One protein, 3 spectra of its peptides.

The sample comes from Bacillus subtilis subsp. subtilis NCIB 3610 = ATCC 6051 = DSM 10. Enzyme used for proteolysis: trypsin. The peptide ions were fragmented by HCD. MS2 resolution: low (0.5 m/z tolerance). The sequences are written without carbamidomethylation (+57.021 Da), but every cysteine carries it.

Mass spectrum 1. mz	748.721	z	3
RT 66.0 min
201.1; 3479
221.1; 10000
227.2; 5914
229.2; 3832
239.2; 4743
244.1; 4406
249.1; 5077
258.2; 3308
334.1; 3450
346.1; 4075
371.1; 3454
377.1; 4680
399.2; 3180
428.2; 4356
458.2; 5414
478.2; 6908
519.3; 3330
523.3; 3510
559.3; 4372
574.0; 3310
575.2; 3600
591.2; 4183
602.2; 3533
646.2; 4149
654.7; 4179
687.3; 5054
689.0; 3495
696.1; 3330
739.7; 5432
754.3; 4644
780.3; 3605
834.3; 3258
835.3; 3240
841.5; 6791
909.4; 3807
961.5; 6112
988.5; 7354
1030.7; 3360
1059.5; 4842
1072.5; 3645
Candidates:
#1 IIADTPGAIGYLAFSYLTDDK | 99%
Identified fragments:
201.1; 3479 unknown
221.1; 10000 unknown
227.2; 5914 b2
229.2; 3832 unknown
239.2; 4743 unknown
244.1; 4406 unknown
249.1; 5077 unknown
258.2; 3308 unknown
334.1; 3450 unknown
346.1; 4075 unknown
371.1; 3454 unknown
377.1; 4680 y3
399.2; 3180 unknown
428.2; 4356 unknown
458.2; 5414 unknown
478.2; 6908 y4
519.3; 3330 unknown
523.3; 3510 unknown
559.3; 4372 unknown
574.0; 3310 unknown
575.2; 3600 unknown
591.2; 4183 y5
602.2; 3533 unknown
646.2; 4149 unknown
654.7; 4179 unknown
687.3; 5054 unknown
689.0; 3495 unknown
696.1; 3330 unknown
739.7; 5432 unknown
754.3; 4644 y6
780.3; 3605 unknown
834.3; 3258 unknown
835.3; 3240 unknown
841.5; 6791 y7
909.4; 3807 b10
961.5; 6112 unknown
988.5; 7354 y8
1030.7; 3360 unknown
1059.5; 4842 y9
1072.5; 3645 b11

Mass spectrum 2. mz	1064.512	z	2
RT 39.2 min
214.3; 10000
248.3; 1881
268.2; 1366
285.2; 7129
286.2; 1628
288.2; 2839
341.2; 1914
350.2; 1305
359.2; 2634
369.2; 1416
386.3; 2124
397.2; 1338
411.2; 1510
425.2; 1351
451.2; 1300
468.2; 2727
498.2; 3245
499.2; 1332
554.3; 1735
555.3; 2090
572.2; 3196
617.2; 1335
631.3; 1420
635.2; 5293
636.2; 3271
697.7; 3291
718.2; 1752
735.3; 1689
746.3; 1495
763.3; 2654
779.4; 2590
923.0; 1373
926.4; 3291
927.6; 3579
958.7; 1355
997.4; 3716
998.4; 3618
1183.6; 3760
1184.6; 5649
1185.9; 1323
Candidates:
#1 NVATGEYPIWAYQHSYTK | 99%
Identified fragments:
214.3; 10000 b2
248.3; 1881 y2
268.2; 1366 b3-NH3
285.2; 7129 b3
286.2; 1628 unknown
288.2; 2839 unknown
341.2; 1914 unknown
350.2; 1305 unknown
359.2; 2634 unknown
369.2; 1416 b4-NH3
386.3; 2124 b4
397.2; 1338 unknown
411.2; 1510 y3
425.2; 1351 b5-H2O
451.2; 1300 unknown
468.2; 2727 unknown
498.2; 3245 y4
499.2; 1332 y4 isotope
554.3; 1735 b6-H2O
555.3; 2090 b6-NH3
572.2; 3196 b6
617.2; 1335 y5-H2O
631.3; 1420 unknown
635.2; 5293 y5
636.2; 3271 unknown
697.7; 3291 y11(2+)
718.2; 1752 b7-NH3
735.3; 1689 b7
746.3; 1495 y6-NH3
763.3; 2654 y6
779.4; 2590 unknown
923.0; 1373 unknown
926.4; 3291 y7
927.6; 3579 unknown
958.7; 1355 unknown
997.4; 3716 y8
998.4; 3618 unknown
1183.6; 3760 y9
1184.6; 5649 b11-H2O
1185.9; 1323 unknown

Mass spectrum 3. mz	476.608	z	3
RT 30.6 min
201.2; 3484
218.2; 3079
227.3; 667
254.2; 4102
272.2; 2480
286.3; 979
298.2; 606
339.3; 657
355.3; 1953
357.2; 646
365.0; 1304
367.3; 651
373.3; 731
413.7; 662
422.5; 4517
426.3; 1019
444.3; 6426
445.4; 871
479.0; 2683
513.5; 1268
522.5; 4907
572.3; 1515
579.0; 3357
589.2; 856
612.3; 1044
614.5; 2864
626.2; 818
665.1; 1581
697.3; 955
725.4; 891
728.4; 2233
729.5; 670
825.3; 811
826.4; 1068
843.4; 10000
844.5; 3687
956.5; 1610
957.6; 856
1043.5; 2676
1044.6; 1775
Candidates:
#1 VTALSIDGVKPEAK | 99%
Identified fragments:
201.2; 3484 b2
218.2; 3079 y2
227.3; 667 unknown
254.2; 4102 unknown
272.2; 2480 b3
286.3; 979 unknown
298.2; 606 unknown
339.3; 657 unknown
355.3; 1953 unknown
357.2; 646 a4
365.0; 1304 y7(2+)
367.3; 651 b4-H2O
373.3; 731 unknown
413.7; 662 unknown
422.5; 4517 y8(2+)
426.3; 1019 y4-H2O
444.3; 6426 y4
445.4; 871 y4 isotope
479.0; 2683 y9(2+)
513.5; 1268 y10-H2O(2+)
522.5; 4907 y10(2+)
572.3; 1515 y5
579.0; 3357 y11(2+)
589.2; 856 unknown
612.3; 1044 unknown
614.5; 2864 y12(2+)
626.2; 818 unknown
665.1; 1581 y13(2+)
697.3; 955 unknown
725.4; 891 unknown
728.4; 2233 y7
729.5; 670 y7 isotope
825.3; 811 unknown
826.4; 1068 y8-NH3
843.4; 10000 y8
844.5; 3687 y8 isotope
956.5; 1610 y9
957.6; 856 y9 isotope
1043.5; 2676 y10
1044.6; 1775 y10 isotope

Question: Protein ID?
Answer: Phosphate-binding protein PstS (pstS, P46338).

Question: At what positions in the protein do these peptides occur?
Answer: IIADTPGAIGYLAFSYLTDDK (202-222), VTALSIDGVKPEAK (223-236), NVATGEYPIWAYQHSYTK (237-254).

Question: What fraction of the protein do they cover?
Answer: That is 53 of 300 residues, so 18%.